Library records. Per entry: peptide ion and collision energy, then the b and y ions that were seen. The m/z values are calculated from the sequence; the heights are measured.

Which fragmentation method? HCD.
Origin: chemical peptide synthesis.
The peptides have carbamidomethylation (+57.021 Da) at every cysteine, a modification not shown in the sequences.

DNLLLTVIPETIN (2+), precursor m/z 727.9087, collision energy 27
mass=133.061, height=20 "y1"
mass=230.077, height=17 "b2"
mass=246.145, height=7 "y2"
mass=343.161, height=39 "b3"
mass=347.193, height=5 "y3"
mass=456.245, height=27 "b4"
mass=569.329, height=13 "b5"
mass=573.288, height=100 "y5"
mass=670.377, height=7 "b6"
mass=686.372, height=35 "y6"
mass=769.445, height=11 "b7"
mass=785.440, height=1 "y7"
mass=882.529, height=12 "b8"
mass=886.488, height=3 "y8"
mass=999.572, height=1 "y9"
mass=1209.672, height=2 "b11"

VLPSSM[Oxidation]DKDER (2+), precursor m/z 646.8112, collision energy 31
mass=175.119, height=3 "y1"
mass=213.160, height=7 "b2"
mass=304.162, height=29 "y2"
mass=397.245, height=1 "b4"
mass=419.188, height=1 "y3"
mass=448.693, height=5 "y7++"
mass=492.209, height=5 "y8++"
mass=495.234, height=1 "b9++"
mass=540.735, height=100 "y9++"
mass=547.283, height=4 "y4"
mass=597.277, height=7 "y10++"
mass=662.310, height=2 "y5"
mass=809.346, height=1 "y6"
mass=896.378, height=3 "y7"
mass=983.410, height=5 "y8"
mass=989.461, height=2 "b9"
mass=1080.463, height=24 "y9"

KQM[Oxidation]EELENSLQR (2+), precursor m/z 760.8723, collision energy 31
mass=175.119, height=55 "y1"
mass=257.161, height=32 "b2"
mass=303.178, height=22 "y2"
mass=404.196, height=11 "b3"
mass=416.262, height=16 "y3"
mass=503.294, height=32 "y4"
mass=533.239, height=12 "b4"
mass=617.337, height=84 "y5"
mass=632.796, height=3 "y10++"
mass=662.281, height=19 "b5"
mass=696.825, height=35 "y11++"
mass=746.379, height=100 "y6"
mass=775.365, height=15 "b6"
mass=859.463, height=91 "y7"
mass=904.408, height=11 "b7"
mass=988.506, height=82 "y8"
mass=1018.451, height=5 "b8"
mass=1105.483, height=4 "b9"
mass=1117.548, height=95 "y9"
mass=1218.567, height=5 "b10"
mass=1264.584, height=92 "y10"
mass=1346.626, height=8 "b11"
mass=1392.642, height=28 "y11"

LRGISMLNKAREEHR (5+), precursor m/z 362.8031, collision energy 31
mass=135.600, height=1 "b2++"
mass=156.593, height=1 "y2++"
mass=164.111, height=1 "b3++"
mass=175.119, height=54 "y1"
mass=264.169, height=3 "b5++"
mass=270.192, height=16 "b2"
mass=309.170, height=1 "y7+++"
mass=312.178, height=43 "y2"
mass=327.214, height=32 "b3"
mass=347.185, height=4 "y8+++"
mass=363.686, height=4 "y5++"
mass=384.879, height=12 "y9+++"
mass=399.204, height=27 "y6++"
mass=414.248, height=10 "b11+++"
mass=428.559, height=10 "y10+++"
mass=440.298, height=14 "b4"
mass=441.220, height=5 "y3"
mass=457.570, height=9 "y11+++"
mass=463.252, height=35 "y7++"
mass=495.265, height=7 "y12+++"
mass=520.273, height=100 "y8++"
mass=527.330, height=10 "b5"
mass=570.263, height=4 "y4"
mass=576.815, height=100 "y9++"
mass=642.336, height=8 "y10++"
mass=658.370, height=2 "b6"
mass=685.852, height=4 "y11++"

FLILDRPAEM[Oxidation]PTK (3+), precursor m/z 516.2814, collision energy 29
mass=147.113, height=2 "y1"
mass=261.160, height=17 "b2"
mass=345.213, height=5 "y3"
mass=374.244, height=2 "b3"
mass=428.258, height=1 "b7++"
mass=473.245, height=5 "y8++"
mass=492.249, height=2 "y4"
mass=530.758, height=7 "y9++"
mass=587.300, height=37 "y10++"
mass=643.842, height=100 "y11++"
mass=700.384, height=16 "y12++"
mass=789.381, height=2 "y7"
mass=1173.593, height=1 "y10"